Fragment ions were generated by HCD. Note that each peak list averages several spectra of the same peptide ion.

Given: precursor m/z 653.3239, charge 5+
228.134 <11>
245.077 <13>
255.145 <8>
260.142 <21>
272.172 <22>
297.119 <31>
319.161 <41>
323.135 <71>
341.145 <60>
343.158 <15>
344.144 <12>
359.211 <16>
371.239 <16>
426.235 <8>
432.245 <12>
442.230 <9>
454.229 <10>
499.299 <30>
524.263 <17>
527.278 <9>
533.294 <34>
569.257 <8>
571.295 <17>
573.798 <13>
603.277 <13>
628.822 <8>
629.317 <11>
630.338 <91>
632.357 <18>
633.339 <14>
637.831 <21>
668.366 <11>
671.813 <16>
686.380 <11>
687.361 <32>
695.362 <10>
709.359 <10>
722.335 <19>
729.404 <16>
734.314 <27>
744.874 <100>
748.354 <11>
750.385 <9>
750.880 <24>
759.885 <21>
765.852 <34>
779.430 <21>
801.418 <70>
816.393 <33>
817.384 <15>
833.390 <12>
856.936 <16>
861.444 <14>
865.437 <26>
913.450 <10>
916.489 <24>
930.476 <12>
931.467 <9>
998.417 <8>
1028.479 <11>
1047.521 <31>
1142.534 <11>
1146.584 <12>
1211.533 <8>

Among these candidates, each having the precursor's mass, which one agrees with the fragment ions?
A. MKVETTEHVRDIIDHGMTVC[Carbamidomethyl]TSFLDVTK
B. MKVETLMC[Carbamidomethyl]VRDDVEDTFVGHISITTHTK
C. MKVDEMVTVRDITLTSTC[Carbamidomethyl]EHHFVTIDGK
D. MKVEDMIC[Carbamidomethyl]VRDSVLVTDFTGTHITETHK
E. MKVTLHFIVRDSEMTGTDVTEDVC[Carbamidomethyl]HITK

C, that is, MKVDEMVTVRDITLTSTC[Carbamidomethyl]EHHFVTIDGK. For the b and y ions, the match counts are 4 for A, 2 for B, 17 for C, 6 for D and 3 for E.

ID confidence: almost certain, 99%
Ions assigned:
260.14 b2
319.16 y3
344.14 internal-VDE
359.21 b3
432.25 y4
527.28 y9(2+)
533.29 y5
603.28 b5
632.36 y6
671.81 y11(2+)
709.36 b12(2+)
722.34 y12(2+)
734.31 b6
750.88 b13-H2O(2+)
759.89 b13(2+)
765.85 y13(2+)
779.43 y7
816.39 p(4+)
833.39 b7
916.49 y8